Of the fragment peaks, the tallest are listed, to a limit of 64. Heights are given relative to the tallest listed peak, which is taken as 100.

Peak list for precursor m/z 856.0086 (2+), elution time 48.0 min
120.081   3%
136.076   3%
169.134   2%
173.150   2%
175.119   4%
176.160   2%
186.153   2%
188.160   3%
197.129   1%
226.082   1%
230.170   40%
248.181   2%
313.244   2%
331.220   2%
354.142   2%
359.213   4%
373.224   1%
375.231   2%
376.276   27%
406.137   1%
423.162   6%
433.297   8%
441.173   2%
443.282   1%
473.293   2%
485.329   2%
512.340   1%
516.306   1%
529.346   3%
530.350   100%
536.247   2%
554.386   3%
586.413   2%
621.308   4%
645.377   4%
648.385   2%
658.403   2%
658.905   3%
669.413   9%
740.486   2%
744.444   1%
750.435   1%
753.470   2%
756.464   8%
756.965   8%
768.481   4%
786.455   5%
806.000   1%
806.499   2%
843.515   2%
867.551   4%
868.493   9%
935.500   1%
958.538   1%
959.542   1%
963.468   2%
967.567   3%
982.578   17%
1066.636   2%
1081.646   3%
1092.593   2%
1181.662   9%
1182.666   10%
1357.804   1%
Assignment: (tmt)-VPVK(succ)DVVDPGK(tmt) - 90%
Modifications: a TMT 6/10/11-plex tag on the N-terminus, succinylation on K4 and a TMT 6/10/11-plex tag on K11
Formula: C72[13C]8H133N15[15N]2O23
Precursor mass error: +3.3 ppm
Share of listed intensity explained: 61%
Bond coverage: 7 of 10
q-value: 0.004
From protein: Filamin-C (Flnc, Q8VHX6)
Location: 1436-1446
Protein's organism: Mus musculus
Neutral mass: 1710.003 Da
Order not fixed by the main ion series: V1-K4
Ions assigned:
120.081   3% [none]
136.076   3% [none]
169.134   2% [internal PV-CO]
173.150   2% [none]
175.119   4% [none]
176.160   2% [none]
186.153   2% [none]
188.160   3% [none]
197.129   1% [internal PV]
226.082   1% [none]
230.170   40% [cleaved tag]
248.181   2% [none]
313.244   2% [none]
331.220   2% [none]
354.142   2% [none]
359.213   4% [none]
373.224   1% [none]
375.231   2% [none]
376.276   27% [y(1)]
406.137   1% [none]
423.162   6% [none]
433.297   8% [y(2)]
441.173   2% [none]
443.282   1% [none]
473.293   2% [none]
485.329   2% [none]
512.340   1% [y(3)-H2O]
516.306   1% [none]
529.346   3% [none]
530.350   100% [y(3)]
536.247   2% [none]
554.386   3% [none]
586.413   2% [none]
621.308   4% [none]
645.377   4% [y(4)]
648.385   2% [none]
658.403   2% [none]
658.905   3% [none]
669.413   9% [none]
740.486   2% [none]
744.444   1% [y(5)]
750.435   1% [none]
753.470   2% [b(4)]
756.464   8% [none]
756.965   8% [none]
768.481   4% [none]
786.455   5% [none]
806.000   1% [none]
806.499   2% [none]
843.515   2% [y(6)]
867.551   4% [none]
868.493   9% [b(5)]
935.500   1% [none]
958.538   1% [y(7)]
959.542   1% [y(7) iso1]
963.468   2% [none]
967.567   3% [b(6)]
982.578   17% [none]
1066.636   2% [b(7)]
1081.646   3% [none]
1092.593   2% [none]
1181.662   9% [b(8)]
1182.666   10% [b(8) iso1]
1357.804   1% [none]

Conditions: Sample organism: Mus musculus. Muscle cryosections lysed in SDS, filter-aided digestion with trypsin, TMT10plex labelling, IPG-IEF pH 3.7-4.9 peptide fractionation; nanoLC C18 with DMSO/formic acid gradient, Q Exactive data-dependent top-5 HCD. Recorded for this sample: strain: C57BL/6 background; material: tibialis anterior muscle; health: mixed: healthy and Duchenne muscular dystrophy models; time: 80 weeks of age; multiplexed genotypes: wild type, mdx, mdx52 (3 mice each); fraction: IEF fraction 18. Protein cleavage by trypsin. Instrument and fragmentation method: Q Exactive, HCD.